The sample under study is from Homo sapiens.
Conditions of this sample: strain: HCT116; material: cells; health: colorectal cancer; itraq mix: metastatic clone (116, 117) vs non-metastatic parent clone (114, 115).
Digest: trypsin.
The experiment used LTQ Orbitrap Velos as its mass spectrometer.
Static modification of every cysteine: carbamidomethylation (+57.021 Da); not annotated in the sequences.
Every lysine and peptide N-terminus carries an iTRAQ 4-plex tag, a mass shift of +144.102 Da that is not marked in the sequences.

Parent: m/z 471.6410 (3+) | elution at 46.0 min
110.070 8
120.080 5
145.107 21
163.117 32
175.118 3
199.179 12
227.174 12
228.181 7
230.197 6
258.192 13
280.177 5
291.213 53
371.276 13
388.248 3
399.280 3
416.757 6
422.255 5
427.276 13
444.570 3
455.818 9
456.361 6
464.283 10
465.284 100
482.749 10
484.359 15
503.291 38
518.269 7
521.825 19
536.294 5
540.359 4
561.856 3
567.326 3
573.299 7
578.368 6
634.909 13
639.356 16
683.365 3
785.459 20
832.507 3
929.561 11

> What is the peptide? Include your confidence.
LLLPGKPDK (high, 99%)

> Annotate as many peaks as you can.
145.107: whole tag | 199.179: int(LL-CO) | 227.174: int(LL) | 230.197: a1 | 258.192: b1 | 291.213: y1 | 371.276: b2 | 388.248: y4^2+ | 416.757: y5^2+ | 427.276: int(PGK) | 455.818: b6^2+ | 456.361: a3 | 465.284: y6^2+ | 484.359: b3 | 503.291: y3 | 521.825: y7^2+ | 540.359: int(LPGK) | 561.856: b8^2+ | 578.368: y8^2+ | 639.356: int(PGKPD) | 832.507: y5 | 929.561: y6

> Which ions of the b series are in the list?
b1, b2, b3, b6 and b8.

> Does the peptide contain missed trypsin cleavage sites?
There are none.

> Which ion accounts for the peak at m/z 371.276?
Assignment for m/z 371.276: b2, i.e. the first 2 residues (LL), charge 1+.

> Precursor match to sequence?
We calculate m/z 471.6449, so the error is -8.2 ppm.